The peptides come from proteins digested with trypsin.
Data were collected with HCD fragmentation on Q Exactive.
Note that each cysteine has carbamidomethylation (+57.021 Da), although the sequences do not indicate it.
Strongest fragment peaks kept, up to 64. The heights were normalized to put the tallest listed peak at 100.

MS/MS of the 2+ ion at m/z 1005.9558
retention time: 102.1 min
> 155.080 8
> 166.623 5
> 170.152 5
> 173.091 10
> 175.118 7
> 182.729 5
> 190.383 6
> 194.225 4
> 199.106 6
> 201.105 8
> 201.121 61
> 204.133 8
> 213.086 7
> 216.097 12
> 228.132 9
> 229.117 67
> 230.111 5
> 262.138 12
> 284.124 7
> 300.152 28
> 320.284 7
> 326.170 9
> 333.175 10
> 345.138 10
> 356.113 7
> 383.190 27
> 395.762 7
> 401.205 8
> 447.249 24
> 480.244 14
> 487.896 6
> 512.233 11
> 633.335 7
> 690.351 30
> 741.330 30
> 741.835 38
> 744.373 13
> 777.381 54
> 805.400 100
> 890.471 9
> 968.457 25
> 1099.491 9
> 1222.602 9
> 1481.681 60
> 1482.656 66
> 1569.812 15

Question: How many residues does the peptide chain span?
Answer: 18 residues in total.

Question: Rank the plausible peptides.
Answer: DIATEPGNNMYPEVFADK
Match confidence: 0.99

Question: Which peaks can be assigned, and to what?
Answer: 155.080 is int. PG | 173.091 is int. AT | 201.121 is a2+ | 229.117 is b2+ | 262.138 is y2+ | 284.124 is int. EPG | 300.152 is b3+ | 326.170 is int. PEV | 333.175 is y3+ | 383.190 is b4-H2O+ | 401.205 is b4+ | 480.244 is y4+ | 512.233 is b5-H2O+ | 690.351 is y6-H2O+ | 741.330 is y13++ | 741.835 is y13++ iso1 | 805.400 is y7+ | 968.457 is y8+ | 1099.491 is y9+ | 1481.681 is y13+